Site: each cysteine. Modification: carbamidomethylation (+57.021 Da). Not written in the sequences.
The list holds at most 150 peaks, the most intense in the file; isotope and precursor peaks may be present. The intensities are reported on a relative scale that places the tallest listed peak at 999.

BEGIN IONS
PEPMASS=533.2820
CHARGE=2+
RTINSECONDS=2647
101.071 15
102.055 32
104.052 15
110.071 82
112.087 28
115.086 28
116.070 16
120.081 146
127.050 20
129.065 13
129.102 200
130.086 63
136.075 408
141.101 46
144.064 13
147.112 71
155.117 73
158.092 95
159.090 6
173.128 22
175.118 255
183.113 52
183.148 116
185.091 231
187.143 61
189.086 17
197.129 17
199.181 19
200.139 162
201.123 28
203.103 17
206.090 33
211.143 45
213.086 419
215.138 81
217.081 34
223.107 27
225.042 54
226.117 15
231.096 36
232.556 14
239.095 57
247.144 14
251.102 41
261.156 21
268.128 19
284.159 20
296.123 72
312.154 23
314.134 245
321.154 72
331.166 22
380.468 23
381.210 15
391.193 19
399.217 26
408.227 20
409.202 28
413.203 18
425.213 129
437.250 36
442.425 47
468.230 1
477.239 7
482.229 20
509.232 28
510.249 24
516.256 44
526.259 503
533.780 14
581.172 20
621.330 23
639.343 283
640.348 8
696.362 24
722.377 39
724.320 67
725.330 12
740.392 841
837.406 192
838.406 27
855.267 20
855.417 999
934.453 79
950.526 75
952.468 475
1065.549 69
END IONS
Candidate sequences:
#1 LPDTLTSYR (confident)
Modifications: none; Theoretical neutral mass: 1064.5502 Da; Protein: Alpha-2-macroglobulin domain-containing protein (HMPREF9195_01660, A0AA87NR55)
Fragment ions:
- 855.417: y7
- 740.392: y6
- 526.259: y4
- 952.468: y8
- 213.086: int. PD
- 136.075: immonium Y
- 639.343: y5
- 175.118: y1
- 314.134: int. PDT
- 185.091: int. PD-28
- 837.406: y7-18
- 425.213: y3
- 183.148: a2
- 158.092: y1-17
- 215.138: int. TL
- 934.453: y8-18
- 321.154: y2-17
- 296.123: int. PDT-18
- 1065.549: prec
- 187.143: int. TL-28
- 211.143: b2
- 251.102: int. SY
- 722.377: y6-18
- 217.081: int. DT
- 509.232: y4-17
- 112.087: immonium R-17
- 838.406: y7-18+i
- 223.107: int. SY-28
- 621.330: y5-18
- 197.129: int. TL-18
- 189.086: int. TS
- 640.348: y5+i
- 468.230: y8-17(2+)

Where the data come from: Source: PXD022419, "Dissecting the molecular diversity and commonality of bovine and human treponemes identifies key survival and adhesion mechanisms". The sample: material: cell pellet. The peptides come from proteins digested with trypsin. For these measurements the instrument was Q Exactive.